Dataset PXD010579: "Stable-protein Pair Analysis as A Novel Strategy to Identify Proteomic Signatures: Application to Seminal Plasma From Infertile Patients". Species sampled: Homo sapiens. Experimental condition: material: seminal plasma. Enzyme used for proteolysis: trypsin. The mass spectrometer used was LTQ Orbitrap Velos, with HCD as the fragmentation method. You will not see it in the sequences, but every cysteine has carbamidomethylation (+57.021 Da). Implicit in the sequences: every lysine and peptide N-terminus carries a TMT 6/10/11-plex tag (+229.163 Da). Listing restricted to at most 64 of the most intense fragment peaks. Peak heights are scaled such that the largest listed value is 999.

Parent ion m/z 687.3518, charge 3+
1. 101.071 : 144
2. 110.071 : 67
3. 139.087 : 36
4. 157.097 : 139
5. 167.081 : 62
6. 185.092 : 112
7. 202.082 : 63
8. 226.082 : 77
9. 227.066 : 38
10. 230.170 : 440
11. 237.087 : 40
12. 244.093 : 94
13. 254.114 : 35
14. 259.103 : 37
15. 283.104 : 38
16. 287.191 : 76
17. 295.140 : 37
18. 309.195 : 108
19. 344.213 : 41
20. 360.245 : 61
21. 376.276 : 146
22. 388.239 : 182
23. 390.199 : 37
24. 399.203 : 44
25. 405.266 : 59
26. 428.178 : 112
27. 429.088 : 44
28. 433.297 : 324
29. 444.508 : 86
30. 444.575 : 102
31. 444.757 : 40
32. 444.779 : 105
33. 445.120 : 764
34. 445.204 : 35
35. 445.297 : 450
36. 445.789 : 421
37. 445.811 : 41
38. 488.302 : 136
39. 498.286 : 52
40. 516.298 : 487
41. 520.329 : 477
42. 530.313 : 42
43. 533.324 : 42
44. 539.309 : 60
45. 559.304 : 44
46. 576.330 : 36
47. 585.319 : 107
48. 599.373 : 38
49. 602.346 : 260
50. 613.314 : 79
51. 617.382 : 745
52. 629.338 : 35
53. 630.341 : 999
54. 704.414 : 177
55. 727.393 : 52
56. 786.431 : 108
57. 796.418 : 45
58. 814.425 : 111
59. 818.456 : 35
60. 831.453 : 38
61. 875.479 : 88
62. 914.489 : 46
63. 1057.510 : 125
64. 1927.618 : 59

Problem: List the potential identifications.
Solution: GTQNPSQDQGNSPSGK
Reliability: near certain
Other possibilities: none close

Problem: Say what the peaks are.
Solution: 101.071 [Q immonium], 157.097 [internal PS-28], 167.081 [internal PS-18], 185.092 [internal PS], 202.082 [internal NS], 230.170 [tag ion], 244.093 [internal QD], 259.103 [internal GNS], 287.191 [b1], 309.195 [y4^2], 360.245 [a2], 376.276 [y1], 388.239 [b2], 428.178 [internal PSQD], 433.297 [y2], 488.302 [a3], 498.286 [b3-18], 516.298 [b3], 520.329 [y3], 599.373 [y4-18], 602.346 [a4], 613.314 [b4-17], 617.382 [y4], 630.341 [b4], 704.414 [y5], 727.393 [b5], 786.431 [a6], 796.418 [b6-18], 814.425 [b6], 818.456 [y6], 875.479 [y7], 1057.510 [b8]